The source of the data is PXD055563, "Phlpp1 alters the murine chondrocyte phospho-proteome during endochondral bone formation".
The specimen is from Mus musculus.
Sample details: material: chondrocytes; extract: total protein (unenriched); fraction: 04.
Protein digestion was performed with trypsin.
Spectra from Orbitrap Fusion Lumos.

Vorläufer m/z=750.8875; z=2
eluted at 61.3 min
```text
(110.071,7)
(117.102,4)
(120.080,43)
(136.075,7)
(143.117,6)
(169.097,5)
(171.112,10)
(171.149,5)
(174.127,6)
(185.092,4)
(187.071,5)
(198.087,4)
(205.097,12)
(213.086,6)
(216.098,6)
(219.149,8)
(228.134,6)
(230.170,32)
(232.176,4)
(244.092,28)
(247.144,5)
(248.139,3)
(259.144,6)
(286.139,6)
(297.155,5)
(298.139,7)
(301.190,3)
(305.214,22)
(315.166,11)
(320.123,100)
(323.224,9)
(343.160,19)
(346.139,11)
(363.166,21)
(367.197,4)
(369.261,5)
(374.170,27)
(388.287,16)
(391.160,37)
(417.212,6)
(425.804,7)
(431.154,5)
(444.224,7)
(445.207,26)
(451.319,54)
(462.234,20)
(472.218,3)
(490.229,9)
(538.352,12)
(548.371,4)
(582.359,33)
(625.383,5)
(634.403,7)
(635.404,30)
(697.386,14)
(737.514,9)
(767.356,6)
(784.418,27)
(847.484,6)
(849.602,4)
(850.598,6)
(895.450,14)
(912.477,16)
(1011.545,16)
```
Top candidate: FGDAVVQSDMK[TMTpro]
Chance of being right: 99%
Modified residues: a TMTpro tag on K11
Calculated mass: 1499.7615 Da
Error: -0.7 ppm
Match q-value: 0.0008
Residues the ladder does not order: F1-G2
What each peak is: immonium F 120.080, int. AV-CO 143.117, int. AV 171.112, int. DA 187.071, int. QS-H2O 198.087, b2 205.097, int. QS 216.098, int. VQ 228.134, int. GDA 244.092, int. DAV 286.139, int. VQS-H2O 297.155, tag ion 305.214, int. VQS 315.166, b3 320.123, int. GDAV 343.160, a4 363.166, b4 391.160, y1 451.319, a5 462.234, b5-H2O 472.218, b5 490.229, y2 582.359, y3 697.386, y4 784.418, y5-NH3 895.450, y5 912.477, y6 1011.545